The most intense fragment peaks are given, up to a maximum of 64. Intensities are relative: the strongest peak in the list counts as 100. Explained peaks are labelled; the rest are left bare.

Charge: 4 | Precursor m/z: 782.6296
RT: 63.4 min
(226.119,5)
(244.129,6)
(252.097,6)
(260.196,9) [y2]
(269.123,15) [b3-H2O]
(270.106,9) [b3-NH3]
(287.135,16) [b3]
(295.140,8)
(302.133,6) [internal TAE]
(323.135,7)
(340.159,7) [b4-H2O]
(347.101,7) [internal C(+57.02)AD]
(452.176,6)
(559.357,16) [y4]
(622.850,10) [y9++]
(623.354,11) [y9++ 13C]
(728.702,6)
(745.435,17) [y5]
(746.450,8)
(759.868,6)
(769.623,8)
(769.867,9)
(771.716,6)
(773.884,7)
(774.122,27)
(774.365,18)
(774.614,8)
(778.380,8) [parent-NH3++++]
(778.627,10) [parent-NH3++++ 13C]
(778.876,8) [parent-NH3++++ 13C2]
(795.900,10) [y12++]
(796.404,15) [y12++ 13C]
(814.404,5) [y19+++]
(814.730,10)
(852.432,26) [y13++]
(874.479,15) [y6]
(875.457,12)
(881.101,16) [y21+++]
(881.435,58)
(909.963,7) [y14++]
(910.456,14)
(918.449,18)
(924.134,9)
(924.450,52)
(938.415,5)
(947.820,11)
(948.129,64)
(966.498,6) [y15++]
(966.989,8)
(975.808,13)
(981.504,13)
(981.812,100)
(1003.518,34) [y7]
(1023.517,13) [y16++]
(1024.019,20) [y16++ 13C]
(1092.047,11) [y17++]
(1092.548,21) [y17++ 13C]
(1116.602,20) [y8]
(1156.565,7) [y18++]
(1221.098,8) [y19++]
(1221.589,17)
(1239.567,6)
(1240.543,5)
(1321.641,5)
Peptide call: GQTAESLEEHNLDIC(+57.02)ADKIEEWGK(+114.04)IK
Confidence in the match: secure, 98%
PTMs: carbamidomethylation on C15 and a diglycine remnant of ubiquitin on K24
Formula: C133H211N37O48S
Error: -1.1 ppm
Matched intensity: 40%
Bonds covered: 17 of 25
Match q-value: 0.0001
From protein: NADPH oxidase 2 (Cybb, Q61093)
Residues: 230-255
Order not shown by the fragments: G1-T3, A4-E5, S6-L7, C15-D17, G23-K24, I25-K26

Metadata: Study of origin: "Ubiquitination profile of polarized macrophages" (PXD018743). This sample is of Mus musculus origin. Recorded for this sample: material: macrophages; treatment: vehicle (PBS); extract: K-ε-GG ubiquitin remnant peptide enrichment. Proteins were proteolysed with trypsin. The measurements used Q Exactive as the mass spectrometer and HCD for fragmentation.